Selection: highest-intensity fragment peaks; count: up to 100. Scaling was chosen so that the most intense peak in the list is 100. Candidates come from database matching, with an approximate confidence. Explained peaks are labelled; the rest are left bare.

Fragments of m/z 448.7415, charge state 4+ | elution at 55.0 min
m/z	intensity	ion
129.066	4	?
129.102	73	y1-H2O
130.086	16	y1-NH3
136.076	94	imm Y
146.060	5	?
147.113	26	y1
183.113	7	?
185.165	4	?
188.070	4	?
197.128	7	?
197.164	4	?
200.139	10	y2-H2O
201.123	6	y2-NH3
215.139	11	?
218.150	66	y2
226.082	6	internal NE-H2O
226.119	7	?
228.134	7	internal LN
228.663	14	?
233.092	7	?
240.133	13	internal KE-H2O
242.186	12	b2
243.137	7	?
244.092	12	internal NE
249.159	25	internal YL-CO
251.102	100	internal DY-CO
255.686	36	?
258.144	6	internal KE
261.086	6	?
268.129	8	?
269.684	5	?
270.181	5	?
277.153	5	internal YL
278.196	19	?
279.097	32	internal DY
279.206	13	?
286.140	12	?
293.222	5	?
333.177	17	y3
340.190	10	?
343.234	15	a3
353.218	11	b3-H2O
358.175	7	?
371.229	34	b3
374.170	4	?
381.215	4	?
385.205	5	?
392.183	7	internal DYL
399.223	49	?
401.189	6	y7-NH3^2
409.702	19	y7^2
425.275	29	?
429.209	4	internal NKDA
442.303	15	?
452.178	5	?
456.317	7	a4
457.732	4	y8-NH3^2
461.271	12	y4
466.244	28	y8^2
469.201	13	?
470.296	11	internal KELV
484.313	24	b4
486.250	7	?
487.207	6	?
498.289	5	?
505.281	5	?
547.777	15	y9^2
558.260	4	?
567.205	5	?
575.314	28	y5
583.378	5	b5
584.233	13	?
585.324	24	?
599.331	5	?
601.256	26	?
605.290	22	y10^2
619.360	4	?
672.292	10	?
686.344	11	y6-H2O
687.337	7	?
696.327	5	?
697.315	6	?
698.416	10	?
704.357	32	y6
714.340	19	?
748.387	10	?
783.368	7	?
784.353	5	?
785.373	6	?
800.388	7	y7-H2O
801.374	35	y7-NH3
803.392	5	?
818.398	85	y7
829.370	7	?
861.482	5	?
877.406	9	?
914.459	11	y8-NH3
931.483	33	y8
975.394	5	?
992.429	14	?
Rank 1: IKELVDYLNENKDAK [99%]
Formula: C79H130N20O27 | Calculated monoisotopic mass: 1790.9414 Da | Precursor mass error: -2.5 ppm | Share of listed intensity explained: 64% | Backbone bonds with an ion: 13 of 14 | Order taken from the database: I1-K2

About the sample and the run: The sample was sourced from Segatella baroniae B14. Conditions of this sample: strain: B14; material: cells; medium: M2-B. The peptides come from proteins digested with trypsin. Instrument: Q Exactive HF (fragmentation by HCD).